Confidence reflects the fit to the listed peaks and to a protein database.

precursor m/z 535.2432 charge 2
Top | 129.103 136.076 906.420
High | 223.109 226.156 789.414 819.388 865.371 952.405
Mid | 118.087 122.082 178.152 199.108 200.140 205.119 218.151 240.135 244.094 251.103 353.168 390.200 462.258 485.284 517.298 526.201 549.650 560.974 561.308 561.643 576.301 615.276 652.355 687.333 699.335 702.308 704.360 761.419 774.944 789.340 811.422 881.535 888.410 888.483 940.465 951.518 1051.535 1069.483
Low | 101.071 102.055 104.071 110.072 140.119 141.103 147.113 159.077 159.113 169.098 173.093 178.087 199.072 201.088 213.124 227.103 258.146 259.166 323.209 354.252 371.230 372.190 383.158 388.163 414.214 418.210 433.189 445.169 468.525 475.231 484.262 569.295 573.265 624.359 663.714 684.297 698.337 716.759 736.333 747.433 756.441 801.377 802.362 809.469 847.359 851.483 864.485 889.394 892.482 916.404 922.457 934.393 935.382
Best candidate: YSDQNKESV
Assignment confidence: 0.99
Modified residues: none
Molecular formula: C44H68N12O19
Matched intensity: 43%
Protein match: Syntaxin-binding protein 4 (STXBP4, Q6ZWJ1)
Protein positions: 391-399
Taxon: Homo sapiens
Precursor neutral mass: 1068.472 Da
Assignments: 101.071 is immonium Q, 102.055 is immonium E, 118.087 is y1, 136.076 is immonium Y, 205.119 is y2, 223.109 is a2, 251.103 is b2, 372.190 is internal NKE, 433.189 is b7(2+), 445.169 is internal SDQN, 462.258 is y4, 576.301 is y5, 687.333 is y6-NH3, 704.360 is y6, 736.333 is b6, 801.377 is y7-H2O, 802.362 is y7-NH3, 819.388 is y7, 847.359 is b7-H2O, 865.371 is b7, 888.410 is y8-H2O, 889.394 is y8-NH3, 906.420 is y8, 934.393 is b8-H2O, 935.382 is b8-NH3, 952.405 is b8, 1069.483 is prec
Likely co-fragmented peptide: KELEKTYSA (2+), giving 258.146 is b2, 371.230 is b3, 569.295 is y5, 698.337 is y6, 811.422 is y7, 892.482 is b7, 940.465 is y8

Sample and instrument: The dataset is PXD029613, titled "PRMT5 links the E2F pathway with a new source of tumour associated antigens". Sampled organism(s): Homo sapiens. Recorded for this sample: strain: HCT116; material: colon cancer cells. The experiment did not involve protease digestion of the sample. Spectra were acquired on Orbitrap Fusion Lumos.